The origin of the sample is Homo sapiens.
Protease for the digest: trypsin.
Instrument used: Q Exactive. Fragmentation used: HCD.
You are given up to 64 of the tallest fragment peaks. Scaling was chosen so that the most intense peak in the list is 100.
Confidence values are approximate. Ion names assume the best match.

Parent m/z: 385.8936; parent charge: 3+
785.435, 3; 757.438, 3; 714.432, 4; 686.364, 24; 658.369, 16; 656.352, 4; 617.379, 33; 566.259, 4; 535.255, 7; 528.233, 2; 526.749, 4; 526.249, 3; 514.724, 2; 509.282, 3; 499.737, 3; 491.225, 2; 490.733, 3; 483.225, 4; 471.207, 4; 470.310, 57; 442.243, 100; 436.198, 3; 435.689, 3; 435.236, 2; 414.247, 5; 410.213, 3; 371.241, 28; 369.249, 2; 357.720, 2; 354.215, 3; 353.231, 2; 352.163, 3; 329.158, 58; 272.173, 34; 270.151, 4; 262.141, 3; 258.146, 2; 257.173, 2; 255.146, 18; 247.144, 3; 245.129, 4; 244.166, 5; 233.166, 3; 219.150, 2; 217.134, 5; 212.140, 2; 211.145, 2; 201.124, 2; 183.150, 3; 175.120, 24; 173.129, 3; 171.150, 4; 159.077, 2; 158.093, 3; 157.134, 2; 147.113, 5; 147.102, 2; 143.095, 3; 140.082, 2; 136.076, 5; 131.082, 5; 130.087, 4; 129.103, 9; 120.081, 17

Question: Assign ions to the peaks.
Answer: y1 at 175.12, y2 at 272.17, y3 at 371.24, y4 at 470.31, y5 at 617.38, y6 at 714.43, y6^2 at 357.72, b3 at 329.16, b4 at 442.24, b5^2 at 270.15, b6 at 686.36, b7 at 785.44, y1-NH3 at 158.09, y2-NH3 at 255.15, y3-H2O at 353.23, y3-NH3 at 354.22, a4 at 414.25, a6 at 658.37, a7 at 757.44, int LP-CO at 183.15, int LP at 211.15, int PF-CO at 217.13, int FV-CO at 219.15, int PF at 245.13, int FV at 247.14, immonium F at 120.08

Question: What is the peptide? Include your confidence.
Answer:
1. RGDLPFVVPR (0.99)